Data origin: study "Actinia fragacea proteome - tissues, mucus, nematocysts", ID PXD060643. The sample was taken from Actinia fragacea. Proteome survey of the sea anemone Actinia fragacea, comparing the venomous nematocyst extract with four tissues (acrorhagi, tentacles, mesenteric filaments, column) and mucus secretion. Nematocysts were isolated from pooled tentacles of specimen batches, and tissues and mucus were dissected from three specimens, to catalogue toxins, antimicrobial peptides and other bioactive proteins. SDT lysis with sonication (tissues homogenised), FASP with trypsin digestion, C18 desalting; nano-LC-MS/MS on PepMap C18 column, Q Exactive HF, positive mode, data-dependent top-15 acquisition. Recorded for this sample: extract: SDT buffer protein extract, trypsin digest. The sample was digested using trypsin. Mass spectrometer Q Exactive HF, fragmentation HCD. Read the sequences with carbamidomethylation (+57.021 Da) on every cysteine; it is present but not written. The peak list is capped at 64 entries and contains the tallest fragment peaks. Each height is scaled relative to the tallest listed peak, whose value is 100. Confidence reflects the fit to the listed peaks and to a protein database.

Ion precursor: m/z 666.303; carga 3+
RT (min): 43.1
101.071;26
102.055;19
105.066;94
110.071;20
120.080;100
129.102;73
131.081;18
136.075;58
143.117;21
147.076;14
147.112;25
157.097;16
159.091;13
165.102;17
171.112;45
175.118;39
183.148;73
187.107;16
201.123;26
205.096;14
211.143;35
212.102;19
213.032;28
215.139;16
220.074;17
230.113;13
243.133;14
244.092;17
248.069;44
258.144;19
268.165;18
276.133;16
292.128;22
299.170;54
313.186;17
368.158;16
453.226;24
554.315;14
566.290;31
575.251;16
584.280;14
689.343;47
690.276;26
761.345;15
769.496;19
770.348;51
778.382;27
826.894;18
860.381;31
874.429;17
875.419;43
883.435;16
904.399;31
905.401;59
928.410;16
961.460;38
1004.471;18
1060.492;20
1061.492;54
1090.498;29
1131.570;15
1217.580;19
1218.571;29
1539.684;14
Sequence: SCPLGTYQESGNHLFMR - 99%
PTMs: only the fixed ones | Theoretical neutral mass: 1995.8931 Da | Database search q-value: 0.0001 | Protein: Uncharacterized protein LOC116308701 (LOC116308701, A0A6P8J5P9) | Precursor neutral mass: 1995.887 Da | Termini: one end was not made by the enzyme
Ions assigned:
101.071;26 Q immonium
102.055;19 E immonium
105.066;94 unknown
110.071;20 H immonium
120.080;100 F immonium
129.102;73 unknown
131.081;18 unknown
136.075;58 Y immonium
143.117;21 unknown
147.076;14 unknown
147.112;25 unknown
157.097;16 unknown
159.091;13 unknown
165.102;17 unknown
171.112;45 unknown
175.118;39 y1
183.148;73 unknown
187.107;16 unknown
201.123;26 unknown
205.096;14 unknown
211.143;35 unknown
212.102;19 unknown
213.032;28 unknown
215.139;16 unknown
220.074;17 a2
230.113;13 unknown
243.133;14 unknown
244.092;17 unknown
248.069;44 b2
258.144;19 unknown
268.165;18 PLG internal
276.133;16 unknown
292.128;22 unknown
299.170;54 unknown
313.186;17 unknown
368.158;16 unknown
453.226;24 y3
554.315;14 unknown
566.290;31 unknown
575.251;16 unknown
584.280;14 unknown
689.343;47 unknown
690.276;26 unknown
761.345;15 y13-H2O²⁺
769.496;19 unknown
770.348;51 y13²⁺
778.382;27 unknown
826.894;18 y14²⁺
860.381;31 unknown
874.429;17 y7
875.419;43 y15²⁺
883.435;16 unknown
904.399;31 unknown
905.401;59 unknown
928.410;16 unknown
961.460;38 y8
1004.471;18 unknown
1060.492;20 unknown
1061.492;54 unknown
1090.498;29 y9
1131.570;15 unknown
1217.580;19 unknown
1218.571;29 y10
1539.684;14 y13